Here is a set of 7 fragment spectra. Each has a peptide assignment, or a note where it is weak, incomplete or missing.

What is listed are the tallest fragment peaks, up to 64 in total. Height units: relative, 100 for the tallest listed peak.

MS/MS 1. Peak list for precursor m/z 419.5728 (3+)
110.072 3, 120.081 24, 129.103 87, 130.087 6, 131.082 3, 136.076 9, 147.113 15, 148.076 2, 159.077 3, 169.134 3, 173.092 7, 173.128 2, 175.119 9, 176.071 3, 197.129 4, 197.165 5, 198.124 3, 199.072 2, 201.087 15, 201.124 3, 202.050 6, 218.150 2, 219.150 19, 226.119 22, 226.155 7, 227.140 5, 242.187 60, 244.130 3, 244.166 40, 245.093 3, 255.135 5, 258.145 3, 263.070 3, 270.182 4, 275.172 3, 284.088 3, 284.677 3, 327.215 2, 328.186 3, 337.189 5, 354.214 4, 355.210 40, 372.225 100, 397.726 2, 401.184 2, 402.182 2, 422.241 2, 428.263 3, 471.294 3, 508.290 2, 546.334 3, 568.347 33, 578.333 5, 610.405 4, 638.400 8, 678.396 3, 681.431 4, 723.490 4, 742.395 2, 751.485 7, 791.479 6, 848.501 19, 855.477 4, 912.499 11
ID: no reliable match
Observed mass: 1255.697 Da

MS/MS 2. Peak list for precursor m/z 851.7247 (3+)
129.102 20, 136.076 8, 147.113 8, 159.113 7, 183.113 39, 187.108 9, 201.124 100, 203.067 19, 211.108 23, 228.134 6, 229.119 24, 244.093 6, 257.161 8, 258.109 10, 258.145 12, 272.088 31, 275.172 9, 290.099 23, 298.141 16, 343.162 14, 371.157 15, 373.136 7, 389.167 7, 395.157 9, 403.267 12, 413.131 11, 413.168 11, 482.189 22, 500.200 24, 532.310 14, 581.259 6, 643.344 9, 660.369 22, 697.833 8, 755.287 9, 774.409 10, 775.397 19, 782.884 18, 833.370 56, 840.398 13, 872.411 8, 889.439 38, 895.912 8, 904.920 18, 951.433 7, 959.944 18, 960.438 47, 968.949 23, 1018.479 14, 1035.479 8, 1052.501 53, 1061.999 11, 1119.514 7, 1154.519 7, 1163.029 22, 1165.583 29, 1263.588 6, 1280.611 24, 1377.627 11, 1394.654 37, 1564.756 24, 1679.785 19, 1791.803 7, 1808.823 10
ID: EVSDSVQEDGLNDLYNN[Deamidated]QEKQK
Assignment confidence: fairly high
Lower-ranked matches: EVSDSVQEDGLNDLYN[Deamidated]NQEKQK, very low
These differ only in where the modification sits.
Molecular formula: C105H165N29O45; Calculated mass: 2552.1514 Da; Mass error: +0.3 ppm; Observed mass: 2552.152 Da
Peak identities, assuming the first:
129.102 20 (y1-H2O), 136.076 8 (immonium Y), 147.113 8 (y1), 159.113 7 (int. VS-CO), 183.113 39 (unknown), 187.108 9 (int. VS), 201.124 100 (a2), 203.067 19 (int. SD), 211.108 23 (b2-H2O), 228.134 6 (int. VQ), 229.119 24 (b2), 244.093 6 (int. N[Deamidated]Q), 257.161 8 (y2-H2O), 258.109 10 (int. QE), 258.145 12 (y2-NH3), 272.088 31 (int. SDS-H2O), 275.172 9 (y2), 290.099 23 (int. SDS), 298.141 16 (b3-H2O), 343.162 14 (int. LND), 371.157 15 (unknown), 373.136 7 (int. QED), 389.167 7 (int. VSDS), 395.157 9 (unknown), 403.267 12 (y3), 413.131 11 (unknown), 413.168 11 (b4-H2O), 482.189 22 (unknown), 500.200 24 (b5-H2O), 532.310 14 (y4), 581.259 6 (unknown), 643.344 9 (y5-NH3), 660.369 22 (y5), 697.833 8 (y11^2), 755.287 9 (unknown), 774.409 10 (unknown), 775.397 19 (y6), 782.884 18 (y13^2), 833.370 56 (unknown), 840.398 13 (y14^2), 872.411 8 (y7-NH3), 889.439 38 (y7), 895.912 8 (y15-H2O^2), 904.920 18 (y15^2), 951.433 7 (unknown), 959.944 18 (y16-H2O^2), 960.438 47 (y16-NH3^2), 968.949 23 (y16^2), 1018.479 14 (y17^2), 1035.479 8 (y8-NH3), 1052.501 53 (y8), 1061.999 11 (y18^2), 1119.514 7 (y19^2), 1154.519 7 (y20-NH3^2), 1163.029 22 (y20^2), 1165.583 29 (y9), 1263.588 6 (y10-NH3), 1280.611 24 (y10), 1377.627 11 (y11-NH3), 1394.654 37 (y11), 1564.756 24 (y13), 1679.785 19 (y14), 1791.803 7 (y15-NH3), 1808.823 10 (y15)

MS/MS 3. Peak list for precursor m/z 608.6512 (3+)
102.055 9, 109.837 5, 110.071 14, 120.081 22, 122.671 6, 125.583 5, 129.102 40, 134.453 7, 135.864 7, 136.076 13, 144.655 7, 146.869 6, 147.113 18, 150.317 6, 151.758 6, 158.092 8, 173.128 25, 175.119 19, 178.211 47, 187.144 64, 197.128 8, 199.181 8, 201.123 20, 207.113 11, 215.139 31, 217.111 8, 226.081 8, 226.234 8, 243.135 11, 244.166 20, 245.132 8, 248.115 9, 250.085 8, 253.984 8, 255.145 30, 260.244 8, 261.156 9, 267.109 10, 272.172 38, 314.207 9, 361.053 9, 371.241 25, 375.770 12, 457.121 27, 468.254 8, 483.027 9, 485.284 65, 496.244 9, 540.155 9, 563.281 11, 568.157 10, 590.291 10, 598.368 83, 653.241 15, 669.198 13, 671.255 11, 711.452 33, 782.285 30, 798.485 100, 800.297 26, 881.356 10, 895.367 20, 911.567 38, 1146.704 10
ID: unassigned
Observed mass: 1822.932 Da

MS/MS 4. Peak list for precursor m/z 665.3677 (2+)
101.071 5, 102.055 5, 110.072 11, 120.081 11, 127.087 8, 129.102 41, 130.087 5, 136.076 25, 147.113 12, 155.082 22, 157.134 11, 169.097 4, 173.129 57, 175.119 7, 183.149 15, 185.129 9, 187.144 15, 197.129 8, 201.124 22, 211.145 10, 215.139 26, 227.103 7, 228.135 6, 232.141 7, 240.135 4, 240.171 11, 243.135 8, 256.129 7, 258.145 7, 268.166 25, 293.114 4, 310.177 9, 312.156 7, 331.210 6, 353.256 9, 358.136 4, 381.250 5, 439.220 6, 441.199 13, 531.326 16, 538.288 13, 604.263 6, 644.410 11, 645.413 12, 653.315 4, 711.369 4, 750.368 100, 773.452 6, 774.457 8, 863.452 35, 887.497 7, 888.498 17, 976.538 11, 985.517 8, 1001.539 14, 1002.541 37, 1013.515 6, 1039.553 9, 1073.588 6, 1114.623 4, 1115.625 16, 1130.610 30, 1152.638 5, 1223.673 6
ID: LTINN[Deamidated]EISIVGR
Assignment confidence: low
Lower-ranked matches: LTIN[Deamidated]NEISIVGR, low
These differ only in where the modification sits.
Observed mass: 1328.721 Da
Peak identities, assuming the first:
101.071 5 (unknown), 102.055 5 (immonium E), 110.072 11 (unknown), 120.081 11 (unknown), 127.087 8 (unknown), 129.102 41 (unknown), 130.087 5 (unknown), 136.076 25 (unknown), 147.113 12 (unknown), 155.082 22 (unknown), 157.134 11 (unknown), 169.097 4 (unknown), 173.129 57 (unknown), 175.119 7 (y1), 183.149 15 (unknown), 185.129 9 (unknown), 187.144 15 (a2), 197.129 8 (b2-H2O), 201.124 22 (unknown), 211.145 10 (unknown), 215.139 26 (b2), 227.103 7 (unknown), 228.135 6 (unknown), 232.141 7 (y2), 240.135 4 (unknown), 240.171 11 (unknown), 243.135 8 (unknown), 256.129 7 (unknown), 258.145 7 (unknown), 268.166 25 (unknown), 293.114 4 (unknown), 310.177 9 (unknown), 312.156 7 (unknown), 331.210 6 (y3), 353.256 9 (unknown), 358.136 4 (unknown), 381.250 5 (unknown), 439.220 6 (unknown), 441.199 13 (unknown), 531.326 16 (y5), 538.288 13 (unknown), 604.263 6 (unknown), 644.410 11 (y6), 645.413 12 (unknown), 653.315 4 (unknown), 711.369 4 (unknown), 750.368 100 (unknown), 773.452 6 (y7), 774.457 8 (unknown), 863.452 35 (unknown), 887.497 7 (unknown), 888.498 17 (unknown), 976.538 11 (unknown), 985.517 8 (unknown), 1001.539 14 (unknown), 1002.541 37 (unknown), 1013.515 6 (unknown), 1039.553 9 (unknown), 1073.588 6 (unknown), 1114.623 4 (unknown), 1115.625 16 (unknown), 1130.610 30 (unknown), 1152.638 5 (unknown), 1223.673 6 (unknown)

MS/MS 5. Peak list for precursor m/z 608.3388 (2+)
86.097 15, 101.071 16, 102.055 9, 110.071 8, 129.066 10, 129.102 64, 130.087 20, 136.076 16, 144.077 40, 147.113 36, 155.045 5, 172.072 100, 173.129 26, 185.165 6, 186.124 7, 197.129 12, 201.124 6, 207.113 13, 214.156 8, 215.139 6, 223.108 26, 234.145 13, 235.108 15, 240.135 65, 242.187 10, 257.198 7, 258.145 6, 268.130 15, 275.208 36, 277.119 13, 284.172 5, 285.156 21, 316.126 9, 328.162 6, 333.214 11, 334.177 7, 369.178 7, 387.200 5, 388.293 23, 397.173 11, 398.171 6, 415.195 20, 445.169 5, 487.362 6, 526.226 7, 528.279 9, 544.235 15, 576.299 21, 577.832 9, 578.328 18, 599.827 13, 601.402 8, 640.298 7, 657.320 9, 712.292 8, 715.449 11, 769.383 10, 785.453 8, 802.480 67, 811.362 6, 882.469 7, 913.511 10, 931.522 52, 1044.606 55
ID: [Acetyl]-QLESNNVIKK selected as M+1
Assignment confidence: medium
Lower-ranked matches: [Acetyl]-Q[Deamidated]LESNNVIKK, very low
Either deamidation, or the instrument picked a heavier isotope.
Observed mass: 1214.663 Da (M+1 peak)
Peak identities, assuming the first:
86.097 15 (immonium L/I), 101.071 16 (immonium Q), 102.055 9 (immonium E), 110.071 8 (unknown), 129.066 10 (unknown), 129.102 64 (y1-H2O), 130.087 20 (y1-NH3), 136.076 16 (unknown), 144.077 40 (unknown), 147.113 36 (y1), 155.045 5 (unknown), 172.072 100 (unknown), 173.129 26 (unknown), 185.165 6 (unknown), 186.124 7 (unknown), 197.129 12 (unknown), 201.124 6 (unknown), 207.113 13 (unknown), 214.156 8 (unknown), 215.139 6 (unknown), 223.108 26 (unknown), 234.145 13 (unknown), 235.108 15 (unknown), 240.135 65 (unknown), 242.187 10 (unknown), 257.198 7 (y2-H2O), 258.145 6 (unknown), 268.130 15 (unknown), 275.208 36 (y2), 277.119 13 (unknown), 284.172 5 (unknown), 285.156 21 (unknown), 316.126 9 (int. SNN), 328.162 6 (int. NNV), 333.214 11 (unknown), 334.177 7 (unknown), 369.178 7 (unknown), 387.200 5 (unknown), 388.293 23 (y3), 397.173 11 (unknown), 398.171 6 (unknown), 415.195 20 (int. SNNV), 445.169 5 (int. ESNN), 487.362 6 (y4), 526.226 7 (unknown), 528.279 9 (unknown), 544.235 15 (unknown), 576.299 21 (unknown), 577.832 9 (unknown), 578.328 18 (unknown), 599.827 13 (unknown), 601.402 8 (y5), 640.298 7 (unknown), 657.320 9 (unknown), 712.292 8 (unknown), 715.449 11 (y6), 769.383 10 (unknown), 785.453 8 (y7-NH3), 802.480 67 (y7), 811.362 6 (unknown), 882.469 7 (unknown), 913.511 10 (y8-H2O), 931.522 52 (y8), 1044.606 55 (y9)

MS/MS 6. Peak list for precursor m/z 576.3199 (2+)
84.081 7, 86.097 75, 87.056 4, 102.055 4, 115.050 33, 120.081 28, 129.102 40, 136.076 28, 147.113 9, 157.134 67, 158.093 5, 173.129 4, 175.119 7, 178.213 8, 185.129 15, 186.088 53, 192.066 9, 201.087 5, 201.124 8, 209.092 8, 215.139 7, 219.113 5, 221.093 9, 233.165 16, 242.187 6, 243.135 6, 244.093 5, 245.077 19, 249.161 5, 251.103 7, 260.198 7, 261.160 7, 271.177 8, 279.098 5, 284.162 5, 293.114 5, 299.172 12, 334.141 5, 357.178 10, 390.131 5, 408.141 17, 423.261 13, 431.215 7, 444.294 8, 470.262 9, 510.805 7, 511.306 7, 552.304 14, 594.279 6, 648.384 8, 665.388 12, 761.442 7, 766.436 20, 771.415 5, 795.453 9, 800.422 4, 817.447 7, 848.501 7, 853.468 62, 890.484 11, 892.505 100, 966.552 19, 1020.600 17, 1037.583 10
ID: [Acetyl]-AALSTIEYLK selected as M+1
Assignment confidence: fairly high
Lower-ranked matches: -
Molecular formula: C53H87N11O17; Calculated mass: 1149.6281 Da; Observed mass: 1150.625 Da (M+1 peak)
Peak identities:
84.081 7 (immonium K-NH3), 86.097 75 (immonium L/I), 87.056 4 (unknown), 102.055 4 (immonium E), 115.050 33 (unknown), 120.081 28 (unknown), 129.102 40 (y1-H2O), 136.076 28 (immonium Y), 147.113 9 (y1), 157.134 67 (unknown), 158.093 5 (unknown), 173.129 4 (unknown), 175.119 7 (unknown), 178.213 8 (unknown), 185.129 15 (unknown), 186.088 53 (unknown), 192.066 9 (unknown), 201.087 5 (unknown), 201.124 8 (unknown), 209.092 8 (unknown), 215.139 7 (unknown), 219.113 5 (unknown), 221.093 9 (unknown), 233.165 16 (unknown), 242.187 6 (y2-H2O), 243.135 6 (unknown), 244.093 5 (unknown), 245.077 19 (unknown), 249.161 5 (unknown), 251.103 7 (unknown), 260.198 7 (y2), 261.160 7 (unknown), 271.177 8 (unknown), 279.098 5 (unknown), 284.162 5 (unknown), 293.114 5 (unknown), 299.172 12 (unknown), 334.141 5 (unknown), 357.178 10 (unknown), 390.131 5 (unknown), 408.141 17 (unknown), 423.261 13 (y3), 431.215 7 (int. STIE), 444.294 8 (unknown), 470.262 9 (unknown), 510.805 7 (unknown), 511.306 7 (unknown), 552.304 14 (y4), 594.279 6 (unknown), 648.384 8 (unknown), 665.388 12 (y5), 761.442 7 (unknown), 766.436 20 (y6), 771.415 5 (unknown), 795.453 9 (unknown), 800.422 4 (unknown), 817.447 7 (unknown), 848.501 7 (unknown), 853.468 62 (y7), 890.484 11 (unknown), 892.505 100 (unknown), 966.552 19 (y8), 1020.600 17 (unknown), 1037.583 10 (y9)

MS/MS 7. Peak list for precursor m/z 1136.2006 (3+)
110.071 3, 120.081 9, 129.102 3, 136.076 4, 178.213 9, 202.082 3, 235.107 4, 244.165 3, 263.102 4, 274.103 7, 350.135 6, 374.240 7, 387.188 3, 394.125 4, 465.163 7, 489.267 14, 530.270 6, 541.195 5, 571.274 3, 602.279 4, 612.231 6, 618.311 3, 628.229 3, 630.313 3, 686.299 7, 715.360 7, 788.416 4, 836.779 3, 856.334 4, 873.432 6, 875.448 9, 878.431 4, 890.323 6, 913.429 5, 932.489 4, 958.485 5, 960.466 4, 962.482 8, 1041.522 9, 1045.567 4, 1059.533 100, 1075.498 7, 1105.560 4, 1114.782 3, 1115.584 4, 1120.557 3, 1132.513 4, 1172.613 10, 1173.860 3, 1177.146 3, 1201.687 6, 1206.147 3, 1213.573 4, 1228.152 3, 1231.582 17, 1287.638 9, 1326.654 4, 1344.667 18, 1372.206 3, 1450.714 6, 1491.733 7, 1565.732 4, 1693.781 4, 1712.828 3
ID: SADLSGVKDSN[Deamidated]GVIFSDFDYDIPSSGLEN[Deamidated]NIK selected as M+1
Assignment confidence: fairly high
Lower-ranked matches: -
Molecular formula: C148H225N35O57; Calculated mass: 3404.5784 Da; Observed mass: 3405.580 Da (M+1 peak)
Peak identities:
110.071 3 (unknown), 120.081 9 (immonium F), 129.102 3 (y1-H2O), 136.076 4 (immonium Y), 178.213 9 (unknown), 202.082 3 (unknown), 235.107 4 (int. FS), 244.165 3 (unknown), 263.102 4 (int. DF), 274.103 7 (b3), 350.135 6 (int. FSD), 374.240 7 (y3), 387.188 3 (b4), 394.125 4 (int. DYD), 465.163 7 (int. SDFD), 489.267 14 (y4), 530.270 6 (y10^2), 541.195 5 (int. DFDY), 571.274 3 (int. PSSGLE), 602.279 4 (unknown), 612.231 6 (unknown), 618.311 3 (y5), 628.229 3 (unknown), 630.313 3 (b7), 686.299 7 (unknown), 715.360 7 (unknown), 788.416 4 (y7), 836.779 3 (unknown), 856.334 4 (unknown), 873.432 6 (b9), 875.448 9 (y8), 878.431 4 (unknown), 890.323 6 (unknown), 913.429 5 (unknown), 932.489 4 (unknown), 958.485 5 (unknown), 960.466 4 (b10), 962.482 8 (y9), 1041.522 9 (y10-H2O), 1045.567 4 (unknown), 1059.533 100 (y10), 1075.498 7 (b11), 1105.560 4 (unknown), 1114.782 3 (unknown), 1115.584 4 (unknown), 1120.557 3 (unknown), 1132.513 4 (b12), 1172.613 10 (y11), 1173.860 3 (unknown), 1177.146 3 (unknown), 1201.687 6 (unknown), 1206.147 3 (unknown), 1213.573 4 (b13-H2O), 1228.152 3 (unknown), 1231.582 17 (b13), 1287.638 9 (y12), 1326.654 4 (b14-H2O), 1344.667 18 (b14), 1372.206 3 (unknown), 1450.714 6 (y13), 1491.733 7 (b15), 1565.732 4 (y14), 1693.781 4 (b17), 1712.828 3 (unknown)

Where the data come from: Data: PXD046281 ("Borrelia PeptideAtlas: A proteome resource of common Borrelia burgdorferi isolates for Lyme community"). This one is from Borreliella burgdorferi. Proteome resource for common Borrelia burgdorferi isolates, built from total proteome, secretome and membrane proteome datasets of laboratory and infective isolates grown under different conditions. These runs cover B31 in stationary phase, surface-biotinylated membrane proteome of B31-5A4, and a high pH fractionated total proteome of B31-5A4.